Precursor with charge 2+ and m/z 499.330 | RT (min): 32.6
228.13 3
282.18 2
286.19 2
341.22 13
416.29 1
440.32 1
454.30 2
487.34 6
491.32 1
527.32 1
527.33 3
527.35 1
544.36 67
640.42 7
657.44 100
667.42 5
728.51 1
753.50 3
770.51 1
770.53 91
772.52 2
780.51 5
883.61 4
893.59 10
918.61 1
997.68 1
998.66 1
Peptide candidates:
  NLLLGAIKR: confident, 99%
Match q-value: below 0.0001 | Protein: Beta sliding clamp (dnaN, A0A3M7TGK3) | Measured neutral mass: 996.645 Da | Residues whose order the peaks leave open: A6-R9
Assigned peaks: 228.13 b2; 286.19 y2-NH3; 341.22 b3; 454.30 b4; 487.34 y4; 527.33 y5-NH3; 544.36 y5; 640.42 y6-NH3; 657.44 y6; 753.50 y7-NH3; 770.53 y7; 883.61 y8

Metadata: Derived from Chryseobacterium nematophagum. Sample details: material: culture supernatant (secreted proteins); genotype: wild type; time: overnight culture; extract: TCA precipitation. Cleaved with trypsin. Run on timsTOF HT.